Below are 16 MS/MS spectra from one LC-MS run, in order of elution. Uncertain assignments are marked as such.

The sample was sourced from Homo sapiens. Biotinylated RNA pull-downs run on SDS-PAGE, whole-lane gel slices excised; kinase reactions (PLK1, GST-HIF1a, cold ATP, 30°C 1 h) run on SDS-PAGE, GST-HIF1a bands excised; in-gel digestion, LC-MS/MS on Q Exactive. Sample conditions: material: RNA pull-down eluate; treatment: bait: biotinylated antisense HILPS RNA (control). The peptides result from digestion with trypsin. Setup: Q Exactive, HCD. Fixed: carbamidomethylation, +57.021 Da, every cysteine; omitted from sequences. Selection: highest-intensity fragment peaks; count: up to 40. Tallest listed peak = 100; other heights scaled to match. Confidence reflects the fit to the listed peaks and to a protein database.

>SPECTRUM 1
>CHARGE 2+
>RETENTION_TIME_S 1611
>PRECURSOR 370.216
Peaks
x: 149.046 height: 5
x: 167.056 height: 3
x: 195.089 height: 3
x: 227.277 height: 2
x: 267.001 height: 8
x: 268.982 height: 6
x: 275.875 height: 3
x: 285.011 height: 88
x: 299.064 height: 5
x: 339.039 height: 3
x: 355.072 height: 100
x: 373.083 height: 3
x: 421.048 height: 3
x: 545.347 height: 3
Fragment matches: 195.089 -> b2+, 545.347 -> y5+
Candidate sequences: {"GHSLLGR": "60%"}

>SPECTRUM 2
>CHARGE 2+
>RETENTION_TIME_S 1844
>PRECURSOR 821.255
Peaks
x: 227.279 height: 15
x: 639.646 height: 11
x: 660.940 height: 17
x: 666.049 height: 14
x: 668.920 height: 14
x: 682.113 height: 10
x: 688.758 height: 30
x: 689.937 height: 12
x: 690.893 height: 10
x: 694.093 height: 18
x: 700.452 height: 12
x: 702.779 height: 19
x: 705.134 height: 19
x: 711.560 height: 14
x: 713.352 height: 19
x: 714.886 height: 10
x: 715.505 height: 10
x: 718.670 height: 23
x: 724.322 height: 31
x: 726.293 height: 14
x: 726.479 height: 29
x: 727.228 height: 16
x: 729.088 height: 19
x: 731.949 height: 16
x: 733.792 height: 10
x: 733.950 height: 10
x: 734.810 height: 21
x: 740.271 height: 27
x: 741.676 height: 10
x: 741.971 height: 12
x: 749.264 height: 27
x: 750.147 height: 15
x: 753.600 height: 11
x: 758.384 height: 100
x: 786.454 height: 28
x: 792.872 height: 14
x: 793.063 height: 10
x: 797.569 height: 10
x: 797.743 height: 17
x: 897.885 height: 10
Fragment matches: none made
Candidate sequences: no reliable match

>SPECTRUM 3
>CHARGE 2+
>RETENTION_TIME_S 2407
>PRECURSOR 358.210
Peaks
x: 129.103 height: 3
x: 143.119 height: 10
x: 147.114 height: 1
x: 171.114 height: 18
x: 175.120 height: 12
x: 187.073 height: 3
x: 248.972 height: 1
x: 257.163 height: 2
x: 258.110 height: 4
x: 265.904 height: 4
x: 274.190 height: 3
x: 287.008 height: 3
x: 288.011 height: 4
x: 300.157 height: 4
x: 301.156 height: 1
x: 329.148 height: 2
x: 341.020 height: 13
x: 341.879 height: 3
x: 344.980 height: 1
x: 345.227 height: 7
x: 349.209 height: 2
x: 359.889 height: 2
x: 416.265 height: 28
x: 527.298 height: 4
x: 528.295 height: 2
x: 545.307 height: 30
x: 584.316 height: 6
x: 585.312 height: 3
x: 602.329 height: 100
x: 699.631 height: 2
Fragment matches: 143.119 -> a2+, 171.114 -> b2+, 175.120 -> y1+, 187.073 -> int. GE, 257.163 -> y2-NH3+, 258.110 -> int. GEA, 274.190 -> y2+, 300.157 -> b3+, 329.148 -> int. GEAA, 345.227 -> y3+, 349.209 -> p-H2O++, 416.265 -> y4+, 527.298 -> y5-H2O+, 545.307 -> y5+, 584.316 -> y6-H2O+, 602.329 -> y6+
Candidate sequences: {"LGEAAVR": "99%"}
Matched intensity: 84%

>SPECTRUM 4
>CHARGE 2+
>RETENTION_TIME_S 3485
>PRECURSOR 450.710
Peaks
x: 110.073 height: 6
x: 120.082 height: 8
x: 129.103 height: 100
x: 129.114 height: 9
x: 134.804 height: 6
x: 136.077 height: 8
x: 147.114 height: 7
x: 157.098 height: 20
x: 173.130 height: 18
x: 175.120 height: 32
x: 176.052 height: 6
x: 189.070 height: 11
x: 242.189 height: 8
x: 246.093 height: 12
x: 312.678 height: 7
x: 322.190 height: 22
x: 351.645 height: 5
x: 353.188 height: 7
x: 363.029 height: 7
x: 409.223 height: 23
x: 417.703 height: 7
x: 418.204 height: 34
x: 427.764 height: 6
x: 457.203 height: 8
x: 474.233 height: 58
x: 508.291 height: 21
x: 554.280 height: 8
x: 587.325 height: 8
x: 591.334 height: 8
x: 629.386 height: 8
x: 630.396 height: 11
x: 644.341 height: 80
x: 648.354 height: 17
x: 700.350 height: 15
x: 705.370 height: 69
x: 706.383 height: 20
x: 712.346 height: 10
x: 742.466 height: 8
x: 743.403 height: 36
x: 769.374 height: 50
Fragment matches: 120.082 -> F immonium, 129.114 -> R immonium, 175.120 -> y1+, 189.070 -> b2+, 246.093 -> b3+, 322.190 -> y2+, 409.223 -> y3+, 508.291 -> y4+, 648.354 -> y6-CH4SO+, 705.370 -> y7-CH4SO+, 712.346 -> y6+, 769.374 -> y7+
Candidate sequences: {"MGGM(+15.99)VSFR": "99%"}
Matched intensity: 35%

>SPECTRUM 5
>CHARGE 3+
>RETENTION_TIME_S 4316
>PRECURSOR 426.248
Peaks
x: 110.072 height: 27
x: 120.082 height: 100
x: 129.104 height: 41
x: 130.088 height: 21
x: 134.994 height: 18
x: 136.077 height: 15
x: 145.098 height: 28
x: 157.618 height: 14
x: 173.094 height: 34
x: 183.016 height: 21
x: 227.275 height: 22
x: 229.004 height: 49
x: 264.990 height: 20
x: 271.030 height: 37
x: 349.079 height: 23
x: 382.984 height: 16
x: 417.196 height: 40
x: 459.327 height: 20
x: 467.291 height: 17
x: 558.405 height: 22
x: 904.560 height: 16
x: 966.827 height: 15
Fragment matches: none made
Candidate sequences: unidentified

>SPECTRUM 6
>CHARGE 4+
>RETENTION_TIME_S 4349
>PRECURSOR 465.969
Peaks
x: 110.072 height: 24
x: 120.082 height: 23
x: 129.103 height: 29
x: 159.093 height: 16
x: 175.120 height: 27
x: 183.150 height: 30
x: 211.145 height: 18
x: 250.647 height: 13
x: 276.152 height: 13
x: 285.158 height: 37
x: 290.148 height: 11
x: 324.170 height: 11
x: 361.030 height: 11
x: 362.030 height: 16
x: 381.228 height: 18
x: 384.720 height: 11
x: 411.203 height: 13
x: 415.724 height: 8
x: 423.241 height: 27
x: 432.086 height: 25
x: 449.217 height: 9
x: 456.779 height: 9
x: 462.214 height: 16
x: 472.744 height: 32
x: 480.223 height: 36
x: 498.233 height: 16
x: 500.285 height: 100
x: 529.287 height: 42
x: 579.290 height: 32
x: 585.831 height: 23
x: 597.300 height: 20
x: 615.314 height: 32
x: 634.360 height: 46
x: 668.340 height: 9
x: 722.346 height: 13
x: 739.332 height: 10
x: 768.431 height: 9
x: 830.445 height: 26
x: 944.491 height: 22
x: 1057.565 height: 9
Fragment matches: 110.072 -> H immonium, 120.082 -> F immonium, 129.103 -> y1-H2O+, 159.093 -> W immonium, 381.228 -> y3+, 722.346 -> y6+, 739.332 -> b6+
Candidate sequences: {"HM(+15.99)FHVAWVDPEDPHK": "60%"}
Probably co-isolated: SVHSSVPLLNSKDPIDR [z=4] - 175.120 -> y1+, 290.148 -> y2+, 498.233 -> b5+, 500.285 -> y4+, 597.300 -> b6+, 615.314 -> y5+, 1057.565 -> y9+

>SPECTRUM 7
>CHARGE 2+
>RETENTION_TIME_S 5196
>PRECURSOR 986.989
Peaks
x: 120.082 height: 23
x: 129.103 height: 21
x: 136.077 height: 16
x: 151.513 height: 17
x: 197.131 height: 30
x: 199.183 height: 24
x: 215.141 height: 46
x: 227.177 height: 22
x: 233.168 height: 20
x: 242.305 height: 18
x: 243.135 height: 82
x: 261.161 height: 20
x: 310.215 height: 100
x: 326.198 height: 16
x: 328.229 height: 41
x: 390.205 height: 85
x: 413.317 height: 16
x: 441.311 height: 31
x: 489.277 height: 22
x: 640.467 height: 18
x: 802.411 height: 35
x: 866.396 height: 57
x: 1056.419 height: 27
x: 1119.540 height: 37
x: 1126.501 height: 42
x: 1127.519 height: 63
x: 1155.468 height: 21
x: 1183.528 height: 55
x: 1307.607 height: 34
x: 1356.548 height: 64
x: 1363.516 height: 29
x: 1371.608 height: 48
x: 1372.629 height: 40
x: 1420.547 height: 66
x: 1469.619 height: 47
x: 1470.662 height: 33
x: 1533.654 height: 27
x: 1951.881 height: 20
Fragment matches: 120.082 -> F immonium, 129.103 -> y1-H2O+, 136.077 -> Y immonium, 215.141 -> a2+, 243.135 -> b2+, 390.205 -> b3+, 866.396 -> y8+, 1126.501 -> y10+, 1183.528 -> y11+, 1307.607 -> y13-CH4SO+, 1371.608 -> y13+, 1470.662 -> y14+
Candidate sequences: {"LEFIVSTGPYPSESAM(+15.99)TK": "90%"}
Matched intensity: 38%

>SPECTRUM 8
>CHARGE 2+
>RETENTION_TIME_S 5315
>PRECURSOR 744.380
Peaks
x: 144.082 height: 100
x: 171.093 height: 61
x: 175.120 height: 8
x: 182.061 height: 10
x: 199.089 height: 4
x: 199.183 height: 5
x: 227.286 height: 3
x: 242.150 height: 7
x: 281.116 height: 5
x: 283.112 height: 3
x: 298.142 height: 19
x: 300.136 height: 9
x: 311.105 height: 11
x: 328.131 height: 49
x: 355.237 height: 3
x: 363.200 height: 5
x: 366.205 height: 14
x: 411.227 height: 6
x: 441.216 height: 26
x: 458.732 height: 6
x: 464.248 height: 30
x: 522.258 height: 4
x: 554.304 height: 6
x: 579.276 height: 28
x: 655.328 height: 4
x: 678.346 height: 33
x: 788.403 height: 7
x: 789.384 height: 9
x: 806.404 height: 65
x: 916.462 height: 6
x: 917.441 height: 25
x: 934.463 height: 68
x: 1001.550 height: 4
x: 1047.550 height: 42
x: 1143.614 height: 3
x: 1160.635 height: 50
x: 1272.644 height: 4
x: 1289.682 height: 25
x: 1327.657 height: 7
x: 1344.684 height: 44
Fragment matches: 175.120 -> y1+, 441.216 -> y3+, 458.732 -> b8-H2O++, 554.304 -> y4+, 917.441 -> b8-NH3+, 934.463 -> b8+, 1047.550 -> b9+
Candidate sequences: {"GKNYPIM(+15.99)NLHER": "40%"}

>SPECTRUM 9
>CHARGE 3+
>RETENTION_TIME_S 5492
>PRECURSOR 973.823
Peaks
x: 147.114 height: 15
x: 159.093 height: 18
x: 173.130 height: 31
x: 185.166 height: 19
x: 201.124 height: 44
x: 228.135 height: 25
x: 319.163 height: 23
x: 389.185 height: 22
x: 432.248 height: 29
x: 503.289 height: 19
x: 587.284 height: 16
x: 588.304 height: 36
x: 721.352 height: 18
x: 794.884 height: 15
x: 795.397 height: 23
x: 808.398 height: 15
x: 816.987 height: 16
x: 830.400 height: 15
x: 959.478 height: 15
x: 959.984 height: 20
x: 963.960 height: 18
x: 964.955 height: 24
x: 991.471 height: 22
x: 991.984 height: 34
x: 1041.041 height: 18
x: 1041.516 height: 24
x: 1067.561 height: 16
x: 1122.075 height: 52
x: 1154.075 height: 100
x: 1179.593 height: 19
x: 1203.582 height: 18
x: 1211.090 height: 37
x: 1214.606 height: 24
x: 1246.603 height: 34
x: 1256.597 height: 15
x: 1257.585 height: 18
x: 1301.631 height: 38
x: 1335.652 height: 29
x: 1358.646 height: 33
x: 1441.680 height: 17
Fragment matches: 173.130 -> a2+, 201.124 -> b2+, 588.304 -> y5+, 991.471 -> y17++, 1041.516 -> b19++, 1067.561 -> y9+, 1122.075 -> y20-CH4SO++, 1154.075 -> y20++, 1211.090 -> y21++, 1214.606 -> y10+, 1246.603 -> y22++, 1301.631 -> y23-H2O++
Candidate sequences: {"SLVQANPEVAMDSIIHM(+15.99)TQHISPTQR": "50%", "SLVQANPEVAM(+15.99)DSIIHMTQHISPTQR": "35%"}
Same sequence; the site is what is uncertain.

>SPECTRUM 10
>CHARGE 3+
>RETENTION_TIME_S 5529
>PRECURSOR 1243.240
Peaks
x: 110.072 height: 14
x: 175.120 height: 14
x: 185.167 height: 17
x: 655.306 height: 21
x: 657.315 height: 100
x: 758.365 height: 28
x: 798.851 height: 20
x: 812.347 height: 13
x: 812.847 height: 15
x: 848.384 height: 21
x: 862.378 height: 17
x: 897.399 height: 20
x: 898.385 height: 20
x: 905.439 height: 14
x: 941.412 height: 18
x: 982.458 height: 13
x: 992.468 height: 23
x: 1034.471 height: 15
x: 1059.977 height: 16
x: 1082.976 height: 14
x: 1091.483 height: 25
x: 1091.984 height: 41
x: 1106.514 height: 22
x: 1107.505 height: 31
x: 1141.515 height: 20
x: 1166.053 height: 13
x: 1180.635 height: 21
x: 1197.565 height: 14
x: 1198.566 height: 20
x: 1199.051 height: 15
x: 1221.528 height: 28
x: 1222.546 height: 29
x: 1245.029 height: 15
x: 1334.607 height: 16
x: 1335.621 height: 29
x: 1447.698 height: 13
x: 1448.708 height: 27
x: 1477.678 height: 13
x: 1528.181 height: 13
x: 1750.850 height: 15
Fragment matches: 110.072 -> H immonium, 175.120 -> y1+, 657.315 -> y5+, 758.365 -> y6+, 812.347 -> b14++, 812.847 -> b14++ isotope, 897.399 -> b16++, 905.439 -> y7+, 992.468 -> y8+, 1082.976 -> b20-NH3++, 1091.483 -> b20++, 1091.984 -> b20++ isotope, 1106.514 -> y9+, 1197.565 -> b22++, 1221.528 -> y10+, 1334.607 -> y11+, 1447.698 -> y12+
Candidate sequences: {"MSFSSNLNHYGM(+15.99)THVASVSDVLLDNSFTPPCQR": "80%", "M(+15.99)SFSSNLNHYGMTHVASVSDVLLDNSFTPPCQR": "10%"}
Same sequence; the site is what is uncertain.

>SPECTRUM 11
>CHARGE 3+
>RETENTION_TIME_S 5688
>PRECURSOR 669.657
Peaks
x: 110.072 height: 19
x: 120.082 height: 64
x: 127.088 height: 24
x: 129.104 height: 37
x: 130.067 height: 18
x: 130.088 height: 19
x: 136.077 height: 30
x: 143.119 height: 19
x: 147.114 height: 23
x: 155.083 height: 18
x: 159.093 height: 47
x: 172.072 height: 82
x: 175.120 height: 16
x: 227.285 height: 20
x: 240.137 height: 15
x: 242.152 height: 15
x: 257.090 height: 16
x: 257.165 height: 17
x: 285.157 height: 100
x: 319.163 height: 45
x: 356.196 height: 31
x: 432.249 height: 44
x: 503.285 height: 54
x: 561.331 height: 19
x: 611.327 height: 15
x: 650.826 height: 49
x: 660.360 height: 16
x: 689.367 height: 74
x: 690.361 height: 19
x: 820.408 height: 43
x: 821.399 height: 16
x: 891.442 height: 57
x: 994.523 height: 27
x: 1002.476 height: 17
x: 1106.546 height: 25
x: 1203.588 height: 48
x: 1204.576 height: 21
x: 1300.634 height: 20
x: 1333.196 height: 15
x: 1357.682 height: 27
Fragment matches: 120.082 -> F immonium, 127.088 -> int. GP-CO, 129.104 -> y1-H2O+, 130.088 -> y1-NH3+, 147.114 -> y1+, 155.083 -> int. GP, 159.093 -> W immonium, 172.072 -> b2+, 242.152 -> int. GIA, 257.165 -> a3+, 285.157 -> b3+, 319.163 -> y3+, 356.196 -> b4+, 432.249 -> y4+, 503.285 -> y5+, 650.826 -> y12++, 689.367 -> y6+, 820.408 -> y7+, 891.442 -> y8+, 1002.476 -> y9-NH3+, 1106.546 -> y10+, 1203.588 -> y11+, 1300.634 -> y12+
Candidate sequences: {"NGIAFM(+15.99)GPPSQAMWALGDK": "99%"}
Matched intensity: 74%

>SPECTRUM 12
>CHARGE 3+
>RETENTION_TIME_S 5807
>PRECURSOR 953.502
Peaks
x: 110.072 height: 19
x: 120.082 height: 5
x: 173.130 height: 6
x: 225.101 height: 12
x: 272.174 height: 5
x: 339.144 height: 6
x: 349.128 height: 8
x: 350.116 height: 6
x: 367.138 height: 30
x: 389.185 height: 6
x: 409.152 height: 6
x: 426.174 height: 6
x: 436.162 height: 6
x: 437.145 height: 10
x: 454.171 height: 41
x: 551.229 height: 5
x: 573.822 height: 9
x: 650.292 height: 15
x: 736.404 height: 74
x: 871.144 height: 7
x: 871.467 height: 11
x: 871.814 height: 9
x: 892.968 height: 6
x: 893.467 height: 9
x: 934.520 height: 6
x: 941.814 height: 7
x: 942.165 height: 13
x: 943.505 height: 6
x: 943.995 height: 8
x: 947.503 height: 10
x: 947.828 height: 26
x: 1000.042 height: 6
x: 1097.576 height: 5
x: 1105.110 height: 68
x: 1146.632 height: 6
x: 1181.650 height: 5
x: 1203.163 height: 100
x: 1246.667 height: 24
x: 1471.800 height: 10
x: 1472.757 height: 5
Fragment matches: 110.072 -> H immonium, 120.082 -> F immonium, 225.101 -> int. HS, 339.144 -> a3+, 349.128 -> b3-H2O+, 350.116 -> b3-NH3+, 367.138 -> b3+, 426.174 -> a4+, 436.162 -> b4-H2O+, 437.145 -> b4-NH3+, 454.171 -> b4+, 551.229 -> b5+, 573.822 -> y9++, 650.292 -> b6+, 736.404 -> y12++, 892.968 -> y15++, 893.467 -> y15++ isotope, 943.505 -> y16++, 947.503 -> p-H2O+++, 947.828 -> p-NH3+++, 1000.042 -> y17++, 1105.110 -> y19++, 1146.632 -> y9+, 1203.163 -> y21++, 1246.667 -> y22++, 1471.800 -> y12+
Candidate sequences: {"DNHSPVPIITPTDPIDREIEFLPSR": "90%"}
Matched intensity: 84%

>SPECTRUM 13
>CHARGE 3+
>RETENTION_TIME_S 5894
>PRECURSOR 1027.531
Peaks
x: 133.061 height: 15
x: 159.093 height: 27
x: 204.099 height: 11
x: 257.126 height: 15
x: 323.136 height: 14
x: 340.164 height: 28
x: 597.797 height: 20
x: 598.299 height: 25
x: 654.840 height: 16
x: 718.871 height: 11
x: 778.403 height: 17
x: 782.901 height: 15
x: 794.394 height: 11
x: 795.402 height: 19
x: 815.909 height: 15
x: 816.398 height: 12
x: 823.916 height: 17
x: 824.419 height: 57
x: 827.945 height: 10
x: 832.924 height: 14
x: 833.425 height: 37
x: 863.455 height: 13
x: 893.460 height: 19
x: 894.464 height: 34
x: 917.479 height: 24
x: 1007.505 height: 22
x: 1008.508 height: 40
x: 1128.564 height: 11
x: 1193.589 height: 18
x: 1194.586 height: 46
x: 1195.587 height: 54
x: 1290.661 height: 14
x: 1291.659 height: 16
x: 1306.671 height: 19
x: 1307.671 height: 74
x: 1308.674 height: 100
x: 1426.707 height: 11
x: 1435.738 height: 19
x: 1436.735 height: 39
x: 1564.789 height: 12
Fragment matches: 778.403 -> b12++, 795.402 -> y7+, 827.945 -> b13++, 863.455 -> b14++, 917.479 -> b7+, 1128.564 -> y10+, 1290.661 -> b10+, 1291.659 -> b10+ isotope, 1426.707 -> y13+
Candidate sequences: {"EREEFLIPIYHQVAVQFADLHDTPGR": "90%"}
Matched intensity: 14%

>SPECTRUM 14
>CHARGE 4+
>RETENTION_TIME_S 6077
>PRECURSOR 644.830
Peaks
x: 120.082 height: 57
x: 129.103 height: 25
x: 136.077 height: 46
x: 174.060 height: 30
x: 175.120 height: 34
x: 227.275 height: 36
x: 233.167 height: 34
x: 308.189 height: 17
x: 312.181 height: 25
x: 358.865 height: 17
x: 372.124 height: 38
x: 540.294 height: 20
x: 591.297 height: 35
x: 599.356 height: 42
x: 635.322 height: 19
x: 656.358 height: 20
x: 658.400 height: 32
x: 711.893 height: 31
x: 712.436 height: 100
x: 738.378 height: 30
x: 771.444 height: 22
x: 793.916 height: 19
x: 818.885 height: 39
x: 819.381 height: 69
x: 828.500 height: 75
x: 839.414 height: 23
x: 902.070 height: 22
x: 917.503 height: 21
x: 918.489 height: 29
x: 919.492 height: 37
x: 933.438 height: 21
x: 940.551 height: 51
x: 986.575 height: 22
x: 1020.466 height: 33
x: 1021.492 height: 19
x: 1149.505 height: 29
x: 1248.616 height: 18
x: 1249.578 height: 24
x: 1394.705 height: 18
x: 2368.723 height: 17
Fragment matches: 120.082 -> F immonium, 175.120 -> y1+, 312.181 -> y2+, 540.294 -> y4+, 599.356 -> b5+, 656.358 -> b12-NH3++, 712.436 -> b6+, 818.885 -> y14++, 819.381 -> y14++ isotope, 933.438 -> y7+, 940.551 -> b8+, 1020.466 -> y8+, 1149.505 -> y9+
Candidate sequences: {"ERISLLLDPGSFVESDMFVEHR": "90%"}
Matched intensity: 42%

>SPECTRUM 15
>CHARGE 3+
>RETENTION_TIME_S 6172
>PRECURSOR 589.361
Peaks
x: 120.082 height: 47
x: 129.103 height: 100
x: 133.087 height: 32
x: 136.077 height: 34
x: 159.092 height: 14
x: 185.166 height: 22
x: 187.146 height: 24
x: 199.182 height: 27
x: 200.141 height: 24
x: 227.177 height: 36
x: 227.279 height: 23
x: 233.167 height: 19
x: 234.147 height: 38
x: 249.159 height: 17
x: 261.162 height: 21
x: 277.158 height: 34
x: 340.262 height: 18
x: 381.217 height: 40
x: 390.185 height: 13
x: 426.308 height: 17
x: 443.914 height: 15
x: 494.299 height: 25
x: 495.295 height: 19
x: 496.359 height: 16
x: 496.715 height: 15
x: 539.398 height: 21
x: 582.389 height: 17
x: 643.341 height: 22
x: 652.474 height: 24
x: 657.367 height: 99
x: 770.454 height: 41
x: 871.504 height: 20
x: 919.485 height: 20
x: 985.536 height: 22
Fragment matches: 120.082 -> F immonium, 129.103 -> y1-H2O+, 136.077 -> Y immonium, 199.182 -> int. LI-CO, 200.141 -> b2+, 227.177 -> int. LI, 233.167 -> int. LF-CO, 234.147 -> y2+, 261.162 -> int. LF, 277.158 -> int. IY, 340.262 -> int. LII, 381.217 -> y3+, 426.308 -> b4+, 494.299 -> y4+, 539.398 -> b5+, 652.474 -> b6+, 657.367 -> y5+, 770.454 -> y6+, 871.504 -> y7+, 985.536 -> y8+
Candidate sequences: {"AKLIILENTIYLFSK": "90%"}
Matched intensity: 72%

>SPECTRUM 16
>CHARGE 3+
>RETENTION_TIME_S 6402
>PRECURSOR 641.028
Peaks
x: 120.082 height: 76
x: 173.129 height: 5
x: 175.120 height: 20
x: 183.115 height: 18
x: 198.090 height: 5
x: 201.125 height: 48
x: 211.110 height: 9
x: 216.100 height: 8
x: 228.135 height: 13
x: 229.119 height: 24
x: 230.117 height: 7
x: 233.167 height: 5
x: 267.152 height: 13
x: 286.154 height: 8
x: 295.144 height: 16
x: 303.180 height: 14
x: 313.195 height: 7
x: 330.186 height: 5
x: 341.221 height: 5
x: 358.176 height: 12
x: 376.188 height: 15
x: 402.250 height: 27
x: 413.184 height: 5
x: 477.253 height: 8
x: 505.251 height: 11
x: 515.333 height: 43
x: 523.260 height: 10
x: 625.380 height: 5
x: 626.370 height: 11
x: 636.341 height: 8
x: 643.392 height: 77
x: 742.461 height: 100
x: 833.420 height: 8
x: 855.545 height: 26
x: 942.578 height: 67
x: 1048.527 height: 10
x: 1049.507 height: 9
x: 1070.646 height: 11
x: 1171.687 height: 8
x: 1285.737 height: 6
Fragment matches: 120.082 -> F immonium, 175.120 -> y1+, 198.090 -> int. NT-H2O, 201.125 -> a2+, 211.110 -> b2-H2O+, 216.100 -> int. NT, 228.135 -> int. IN, 229.119 -> b2+, 230.117 -> int. TQ, 267.152 -> int. FF-CO, 286.154 -> y2-NH3+, 295.144 -> int. FF, 303.180 -> y2+, 341.221 -> int. IVQ, 358.176 -> b3-H2O+, 376.188 -> b3+, 402.250 -> y3+, 505.251 -> b4-H2O+, 515.333 -> y4+, 523.260 -> b4+, 626.370 -> y5-NH3+, 636.341 -> b5+, 643.392 -> y5+, 742.461 -> y6+, 833.420 -> b7-H2O+, 855.545 -> y7+, 942.578 -> y8+, 1049.507 -> b9-NH3+, 1070.646 -> y9+, 1171.687 -> y10+, 1285.737 -> y11+
Candidate sequences: {"EVFFINTQSIVQLVQR": "99%"}
Matched intensity: 91%